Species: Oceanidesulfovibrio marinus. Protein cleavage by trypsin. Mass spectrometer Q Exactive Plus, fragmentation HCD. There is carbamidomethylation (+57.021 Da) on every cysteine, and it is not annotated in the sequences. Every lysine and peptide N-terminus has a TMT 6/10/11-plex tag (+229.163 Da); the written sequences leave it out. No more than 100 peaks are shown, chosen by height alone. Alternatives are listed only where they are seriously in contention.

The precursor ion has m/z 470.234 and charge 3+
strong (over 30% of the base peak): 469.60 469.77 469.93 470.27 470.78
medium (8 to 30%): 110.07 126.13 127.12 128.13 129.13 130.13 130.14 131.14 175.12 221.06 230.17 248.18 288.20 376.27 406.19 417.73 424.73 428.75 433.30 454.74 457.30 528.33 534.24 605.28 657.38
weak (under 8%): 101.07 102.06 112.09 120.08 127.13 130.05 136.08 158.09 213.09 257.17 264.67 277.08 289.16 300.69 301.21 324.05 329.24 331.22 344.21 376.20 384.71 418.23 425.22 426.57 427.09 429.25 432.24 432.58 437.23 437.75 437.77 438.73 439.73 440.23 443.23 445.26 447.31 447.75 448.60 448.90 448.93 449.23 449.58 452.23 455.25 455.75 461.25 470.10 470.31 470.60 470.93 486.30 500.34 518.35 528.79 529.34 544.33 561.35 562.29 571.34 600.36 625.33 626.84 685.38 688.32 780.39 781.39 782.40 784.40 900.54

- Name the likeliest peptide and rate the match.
  #1 VQAEM[Oxidation]AQACR: 0.99

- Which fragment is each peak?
  imm(Q) (101.07) | imm(E) (102.06) | imm(R-NH3) (112.09) | reporter ion (126.13) | reporter ion (127.12) | reporter ion (127.13) | reporter ion (128.13) | reporter ion (129.13) | reporter ion (130.13) | reporter ion (130.14) | reporter ion (131.14) | y1-NH3 (158.09) | y1 (175.12) | cleaved tag (230.17) | b1 (329.24) | y3 (406.19) | p-CH4SO³⁺ (448.90) | p-CH4SO³⁺+i (449.23) | b2 (457.30) | a3 (500.34) | b3 (528.33) | b3+i (529.34) | y4 (534.24) | y5 (605.28) | b4 (657.38) | y6-CH4SO (688.32)

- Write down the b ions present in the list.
  b1, b2, b3 and b4.

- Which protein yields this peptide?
  Gamma-glutamyl phosphate reductase (proA, A0ABX6NCR7), residues 80 to 89.

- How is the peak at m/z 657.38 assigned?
  Assignment for m/z 657.38: b4, i.e. the first 4 residues (VQAE), charge 1+.

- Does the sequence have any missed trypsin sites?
  Zero missed sites.